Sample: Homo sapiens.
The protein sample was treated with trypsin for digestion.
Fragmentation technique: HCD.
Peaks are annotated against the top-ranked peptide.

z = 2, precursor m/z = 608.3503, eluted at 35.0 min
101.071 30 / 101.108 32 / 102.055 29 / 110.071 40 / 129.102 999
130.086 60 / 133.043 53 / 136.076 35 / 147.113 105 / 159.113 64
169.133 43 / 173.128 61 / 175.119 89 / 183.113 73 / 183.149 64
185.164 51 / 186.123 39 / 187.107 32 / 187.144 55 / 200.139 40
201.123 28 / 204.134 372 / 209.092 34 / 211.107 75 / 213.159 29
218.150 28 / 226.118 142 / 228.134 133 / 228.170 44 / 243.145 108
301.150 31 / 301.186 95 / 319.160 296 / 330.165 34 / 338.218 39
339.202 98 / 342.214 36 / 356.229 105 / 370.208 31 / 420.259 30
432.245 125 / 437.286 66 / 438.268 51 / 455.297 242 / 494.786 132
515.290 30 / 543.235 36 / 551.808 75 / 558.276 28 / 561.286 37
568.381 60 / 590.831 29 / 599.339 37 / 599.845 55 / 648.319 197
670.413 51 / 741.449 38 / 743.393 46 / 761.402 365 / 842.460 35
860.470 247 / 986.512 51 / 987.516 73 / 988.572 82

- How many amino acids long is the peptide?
  11 residues long.

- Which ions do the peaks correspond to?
  147.113 = y(1), 204.134 = y(2), 319.160 = y(3), 432.245 = y(4), 561.286 = y(5), 648.319 = y(6), 761.402 = y(7), 860.470 = y(8), 988.572 = y(9), 494.786 = y(9)++, 551.808 = y(10)++, 228.134 = b(2), 356.229 = b(3), 455.297 = b(4), 568.381 = b(5), 129.102 = y(1)-H2O, 130.086 = y(1)-NH3, 186.123 = y(2)-H2O, 187.107 = y(2)-NH3, 301.150 = y(3)-H2O, 743.393 = y(7)-H2O, 842.460 = y(8)-H2O, 211.107 = b(2)-NH3, 338.218 = b(3)-H2O, 339.202 = b(3)-NH3, 437.286 = b(4)-H2O, 438.268 = b(4)-NH3, 200.139 = a(2), 599.339 = prec-H2O++, 173.128 = internal IS-CO, 183.113 = internal IS-H2O, 185.164 = internal VI-CO, 201.123 = internal IS, 213.159 = internal VI, 228.170 = internal KV, 243.145 = internal NK, 330.165 = internal ISE, 342.214 = internal NKV, 101.108 = imm(K), 102.055 = imm(E), 599.845 = prec-H2O++ iso1

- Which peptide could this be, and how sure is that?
  LNKVISELN(+0.98)GK, probability 0.99

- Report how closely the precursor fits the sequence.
  m/z calculated: 608.3508. Resulting error: -0.8 ppm.

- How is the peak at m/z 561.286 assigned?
  m/z 561.286 is assigned as y(5), that is, the last 5 residues (ELNGK), charge 1+.

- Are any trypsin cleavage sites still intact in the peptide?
  1; cleavage was missed after K3.

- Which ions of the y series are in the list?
  y1, y2, y3, y4, y5, y6, y7, y8, y9 and y10.